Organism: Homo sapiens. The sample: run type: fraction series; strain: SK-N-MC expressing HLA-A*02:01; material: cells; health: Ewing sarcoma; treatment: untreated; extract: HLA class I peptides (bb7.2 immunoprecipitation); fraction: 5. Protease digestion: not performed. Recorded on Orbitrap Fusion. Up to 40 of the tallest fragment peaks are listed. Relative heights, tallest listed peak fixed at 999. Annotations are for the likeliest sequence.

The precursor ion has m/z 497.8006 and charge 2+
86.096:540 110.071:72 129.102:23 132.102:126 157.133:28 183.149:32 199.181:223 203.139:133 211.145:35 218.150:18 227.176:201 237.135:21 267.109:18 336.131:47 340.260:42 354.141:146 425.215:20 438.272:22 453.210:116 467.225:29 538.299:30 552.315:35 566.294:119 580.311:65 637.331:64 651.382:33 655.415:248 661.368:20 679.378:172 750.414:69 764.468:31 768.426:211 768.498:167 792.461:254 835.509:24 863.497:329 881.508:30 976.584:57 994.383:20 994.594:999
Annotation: 86.096 [Imm-L/I], 110.071 [Imm-H], 132.102 [y1], 199.181 [a2], 203.139 [y2], 227.176 [b2], 237.135 [internal HV], 267.109 [internal EH], 336.131 [internal SEH-H2O], 354.141 [internal SEH], 453.210 [internal SEHV], 467.225 [internal LSEH], 552.315 [a5], 580.311 [b5], 651.382 [a6], 661.368 [b6-H2O], 679.378 [b6], 750.414 [y7-H2O], 764.468 [a7], 768.426 [y7], 792.461 [b7], 835.509 [a8], 863.497 [b8], 881.508 [y8], 994.594 [p]
Proposed sequence: LLSEHVIAI
Estimated confidence: 0.95
Modifications: none | Formula: C46H79N11O13 | Monoisotopic mass: 993.5859 Da | Share of listed intensity explained: 81% | Bond coverage: 6 of 8 | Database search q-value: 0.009 | Source protein: DNA helicase MCM8 (MCM8, Q9UJA3) | Residues: 604-612 | Organism: Homo sapiens | Neutral mass: 993.587 Da